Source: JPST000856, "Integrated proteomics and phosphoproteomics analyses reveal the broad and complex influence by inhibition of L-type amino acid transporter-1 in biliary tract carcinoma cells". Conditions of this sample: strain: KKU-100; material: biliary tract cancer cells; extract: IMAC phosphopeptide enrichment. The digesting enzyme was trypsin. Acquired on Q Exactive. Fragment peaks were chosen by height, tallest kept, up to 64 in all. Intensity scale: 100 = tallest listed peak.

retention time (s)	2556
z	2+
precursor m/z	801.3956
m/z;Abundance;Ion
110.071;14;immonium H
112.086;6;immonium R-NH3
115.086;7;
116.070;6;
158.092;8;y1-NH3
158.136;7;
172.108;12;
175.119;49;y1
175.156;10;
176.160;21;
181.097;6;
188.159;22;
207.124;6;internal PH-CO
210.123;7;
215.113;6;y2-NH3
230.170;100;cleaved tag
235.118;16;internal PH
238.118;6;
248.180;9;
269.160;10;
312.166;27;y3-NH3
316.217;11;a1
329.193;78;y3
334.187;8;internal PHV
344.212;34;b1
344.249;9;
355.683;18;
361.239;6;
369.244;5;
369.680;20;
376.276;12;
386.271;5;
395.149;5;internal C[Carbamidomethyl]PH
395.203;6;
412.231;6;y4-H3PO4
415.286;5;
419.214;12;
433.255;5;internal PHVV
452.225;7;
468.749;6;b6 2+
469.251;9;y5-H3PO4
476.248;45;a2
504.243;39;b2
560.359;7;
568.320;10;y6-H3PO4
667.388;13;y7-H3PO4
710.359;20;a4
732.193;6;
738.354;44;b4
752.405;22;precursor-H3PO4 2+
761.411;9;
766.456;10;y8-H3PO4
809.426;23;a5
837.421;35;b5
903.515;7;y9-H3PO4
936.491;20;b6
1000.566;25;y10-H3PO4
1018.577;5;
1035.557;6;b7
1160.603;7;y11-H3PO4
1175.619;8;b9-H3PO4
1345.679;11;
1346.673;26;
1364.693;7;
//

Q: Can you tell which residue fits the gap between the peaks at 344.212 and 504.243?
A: The separation is 160.031, consistent with cysteine (C) with carbamidomethylation at residue mass 160.031.

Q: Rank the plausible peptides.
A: {"[TMT6plex]-NC[Carbamidomethyl]PHVVVGT[Phospho]PGR": "99%"}

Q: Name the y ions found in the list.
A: y1 and y3.

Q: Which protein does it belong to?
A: ATP-dependent RNA helicase DDX39A (DDX39A, O00148), residues 163 to 174.